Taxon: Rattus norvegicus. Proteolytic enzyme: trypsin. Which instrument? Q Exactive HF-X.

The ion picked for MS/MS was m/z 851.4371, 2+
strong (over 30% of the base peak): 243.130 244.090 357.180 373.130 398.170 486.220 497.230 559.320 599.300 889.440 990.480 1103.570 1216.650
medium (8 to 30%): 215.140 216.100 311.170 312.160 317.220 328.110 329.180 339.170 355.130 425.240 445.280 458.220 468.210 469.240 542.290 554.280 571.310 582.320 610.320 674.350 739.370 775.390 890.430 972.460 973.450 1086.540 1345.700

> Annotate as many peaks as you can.
int LT at 215.140 | a(3) at 216.100 | b(3) at 244.090 | y(3) at 317.220 | a(4) at 329.180 | b(4)-18 at 339.170 | b(4) at 357.180 | y(4) at 445.280 | b(5)-18 at 468.210 | b(5) at 486.220 | y(5)-17 at 542.290 | y(5) at 559.320 | a(6) at 571.310 | b(6) at 599.300 | y(6) at 674.350 | y(7) at 775.390 | y(8) at 889.440 | y(9)-18 at 972.460 | y(9)-17 at 973.450 | y(9) at 990.480 | y(10)-17 at 1086.540 | y(10) at 1103.570 | y(11) at 1216.650 | y(12) at 1345.700

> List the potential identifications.
GGEIEILTNTDNQGIK, high, 99%

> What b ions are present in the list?
b3, b4, b5 and b6.

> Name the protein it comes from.
IQ motif containing GTPase activating protein 2 (Iqgap2, A0A8I6AM38), residues 857 to 872.

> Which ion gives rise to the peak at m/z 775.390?
m/z 775.390 = y(7); the last 7 residues (TDNQGIK), charge 1+.

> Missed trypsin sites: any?
None.